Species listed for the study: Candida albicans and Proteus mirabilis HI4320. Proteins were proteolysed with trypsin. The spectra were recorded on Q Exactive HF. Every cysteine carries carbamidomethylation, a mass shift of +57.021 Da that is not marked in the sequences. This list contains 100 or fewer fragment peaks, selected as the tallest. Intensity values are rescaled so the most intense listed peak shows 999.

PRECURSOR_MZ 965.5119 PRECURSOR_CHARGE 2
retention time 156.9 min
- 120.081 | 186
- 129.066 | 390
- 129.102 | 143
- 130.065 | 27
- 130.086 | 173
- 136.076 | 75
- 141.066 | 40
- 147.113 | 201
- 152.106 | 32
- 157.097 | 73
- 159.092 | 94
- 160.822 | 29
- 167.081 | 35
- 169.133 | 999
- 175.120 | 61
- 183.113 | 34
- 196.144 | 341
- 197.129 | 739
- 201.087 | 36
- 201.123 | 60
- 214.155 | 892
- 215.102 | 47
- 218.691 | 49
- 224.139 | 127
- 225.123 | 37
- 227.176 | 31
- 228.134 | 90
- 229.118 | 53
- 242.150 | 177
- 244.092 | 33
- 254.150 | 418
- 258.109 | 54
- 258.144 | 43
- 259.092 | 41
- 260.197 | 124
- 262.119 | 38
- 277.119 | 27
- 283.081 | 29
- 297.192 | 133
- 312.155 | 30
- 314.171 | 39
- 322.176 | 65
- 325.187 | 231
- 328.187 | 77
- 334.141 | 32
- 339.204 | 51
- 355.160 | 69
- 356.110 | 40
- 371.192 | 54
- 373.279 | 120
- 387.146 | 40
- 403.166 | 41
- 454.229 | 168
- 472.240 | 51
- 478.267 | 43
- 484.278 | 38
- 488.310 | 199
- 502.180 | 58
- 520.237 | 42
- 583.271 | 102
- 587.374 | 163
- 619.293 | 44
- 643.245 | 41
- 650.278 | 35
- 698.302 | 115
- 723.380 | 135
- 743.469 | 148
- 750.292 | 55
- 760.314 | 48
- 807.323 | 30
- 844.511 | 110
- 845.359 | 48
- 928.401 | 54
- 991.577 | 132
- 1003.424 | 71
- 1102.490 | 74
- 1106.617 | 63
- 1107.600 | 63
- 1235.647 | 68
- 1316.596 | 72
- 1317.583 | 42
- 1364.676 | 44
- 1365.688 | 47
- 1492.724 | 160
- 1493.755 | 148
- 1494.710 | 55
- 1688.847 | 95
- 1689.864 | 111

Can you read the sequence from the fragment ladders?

For the precursor at m/z 965.5119 in charge state 2+, the neutral mass is 1929.009 Da.

y series, C-terminal residue first, counted from water plus a proton (19.018):
y1 147.113: +128.095 = K
y2 260.197: +113.084 = L/I
y3 373.279: +113.082 = L/I
y4 488.310: +115.031 = D
y5 587.374: +99.064 = V
y? 743.469: +156.095 = a gap consistent with R, or G + V
y? 844.511: +101.042 = T
y? 991.577: +147.066 = F
y? 1106.617: +115.040 = D
y? 1235.647: +129.030 = E
y? 1364.676: +129.029 = E
y? 1492.724: +128.048 = a gap consistent with Q, or A + G
y? 1688.847: +196.123 = a gap consistent with P + V
Last y -> MH+ (whole peptide): 241.17 = a gap consistent with K + L/I

b ladder, starting at 1.007 for a proton, read from the N-terminus:
b2 242.150: +241.143 = a gap consistent with L/I + Q
b3 339.204: +97.054 = P

Joining the ladders at b 339.204 and y 1492.724: 99.10 = V

Partial sequence: [gap 241.143]PV[gap 128.048]EEDFT[gap 156.095]VDLLK. L stands for leucine or isoleucine, which have the same mass.

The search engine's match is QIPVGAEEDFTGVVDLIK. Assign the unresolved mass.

- QI: calculated 241.143, observed 241.143
- GA: calculated 128.059, observed 128.048
- GV: calculated 156.090, observed 156.095
Its calculated mass is 1929.010 Da, and the precursor gives 1929.009.

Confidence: 0.99
Peaks accounted for: imm. F 120.08, y1-H2O 129.10, y1-NH3 130.09, y1 147.11, a2 214.16, b2-H2O 224.14, b2-NH3 225.12, internal VGA 228.13, b2 242.15, internal PVG 254.15, internal GAE 258.11, internal TGV 258.14, y2 260.20, internal VVD 314.17, b3-NH3 322.18, internal PVGA 325.19, internal VDL 328.19, b3 339.20, internal GVVD 371.19, y3 373.28, internal PVGAE 454.23, b5-NH3 478.27, y4 488.31, internal PVGAEE 583.27, y5 587.37, y7 743.47, y8 844.51, y9 991.58, y10 1106.62, y11 1235.65, y12 1364.68, y12 13C 1365.69, y14 1492.72, y16 1688.85, y16 13C 1689.86